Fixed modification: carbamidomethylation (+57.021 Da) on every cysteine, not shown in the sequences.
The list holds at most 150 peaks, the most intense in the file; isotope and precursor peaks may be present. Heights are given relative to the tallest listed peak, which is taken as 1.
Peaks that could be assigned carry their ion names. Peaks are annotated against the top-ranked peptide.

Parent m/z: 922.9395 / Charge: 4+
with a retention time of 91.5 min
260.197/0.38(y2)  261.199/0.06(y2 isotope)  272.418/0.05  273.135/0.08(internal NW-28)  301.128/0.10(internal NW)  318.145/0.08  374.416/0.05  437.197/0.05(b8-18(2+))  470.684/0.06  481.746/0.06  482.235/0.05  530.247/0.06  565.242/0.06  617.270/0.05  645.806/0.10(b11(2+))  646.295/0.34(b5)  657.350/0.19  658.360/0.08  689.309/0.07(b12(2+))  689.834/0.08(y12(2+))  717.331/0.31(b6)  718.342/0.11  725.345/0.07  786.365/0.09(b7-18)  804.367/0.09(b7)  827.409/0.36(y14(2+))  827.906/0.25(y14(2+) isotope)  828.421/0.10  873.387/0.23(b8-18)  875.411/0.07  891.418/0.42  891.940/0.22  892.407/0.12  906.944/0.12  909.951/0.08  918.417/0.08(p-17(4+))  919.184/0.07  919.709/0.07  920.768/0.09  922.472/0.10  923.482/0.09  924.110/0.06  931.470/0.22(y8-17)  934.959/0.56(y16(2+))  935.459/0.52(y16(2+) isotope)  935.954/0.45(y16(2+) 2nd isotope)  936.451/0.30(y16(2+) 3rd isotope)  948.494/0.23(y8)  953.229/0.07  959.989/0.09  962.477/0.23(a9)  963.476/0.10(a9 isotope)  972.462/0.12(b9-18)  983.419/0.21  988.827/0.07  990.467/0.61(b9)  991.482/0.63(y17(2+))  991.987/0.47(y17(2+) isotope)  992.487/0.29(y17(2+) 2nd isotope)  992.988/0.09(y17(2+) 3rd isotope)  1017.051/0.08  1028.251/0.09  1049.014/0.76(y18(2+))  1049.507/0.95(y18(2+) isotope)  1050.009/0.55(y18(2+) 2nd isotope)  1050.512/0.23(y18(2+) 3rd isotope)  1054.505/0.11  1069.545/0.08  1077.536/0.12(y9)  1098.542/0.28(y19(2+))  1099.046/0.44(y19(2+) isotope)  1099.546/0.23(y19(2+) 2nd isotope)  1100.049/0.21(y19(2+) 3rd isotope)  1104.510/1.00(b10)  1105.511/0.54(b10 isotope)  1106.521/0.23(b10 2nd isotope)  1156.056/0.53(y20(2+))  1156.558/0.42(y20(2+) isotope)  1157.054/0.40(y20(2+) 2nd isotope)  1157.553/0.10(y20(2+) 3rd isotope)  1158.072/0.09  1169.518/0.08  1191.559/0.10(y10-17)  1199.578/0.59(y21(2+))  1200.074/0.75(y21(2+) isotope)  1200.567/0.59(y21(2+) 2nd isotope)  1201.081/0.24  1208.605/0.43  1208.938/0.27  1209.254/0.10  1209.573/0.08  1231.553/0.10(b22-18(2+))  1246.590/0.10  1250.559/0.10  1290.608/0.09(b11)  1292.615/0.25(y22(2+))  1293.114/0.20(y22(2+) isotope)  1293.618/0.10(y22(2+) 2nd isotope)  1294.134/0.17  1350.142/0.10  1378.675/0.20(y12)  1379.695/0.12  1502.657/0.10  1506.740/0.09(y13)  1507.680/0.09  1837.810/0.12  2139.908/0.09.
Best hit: ESCRIASSVNWSDVDLSQFQGLMESMRQADLK selected as M+1 90%
PTMs: only the fixed ones; Elemental formula: C154H247N45O54S3; Calculated monoisotopic mass: 3686.7127 Da; Bond coverage: 17 of 31; Source protein: Forkhead box protein J3 (FOXJ3, Q9UPW0); Position in protein: 465-496; Species: Homo sapiens; Precursor neutral mass: 3687.729 Da (M+1 peak); Stretches of unproven order: E1-I5, S8-V9, S17-Q18, G21-M23, S25-D30, L31-K32

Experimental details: Sample source (organism): Homo sapiens. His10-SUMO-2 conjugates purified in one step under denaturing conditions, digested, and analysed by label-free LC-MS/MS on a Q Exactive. Conditions of this sample: strain: U2OS; treatment: untreated; time: 0 h; extract: His10-SUMO-2 conjugate purification (denaturing). The proteins underwent trypsin digestion. How were the ions fragmented? By HCD.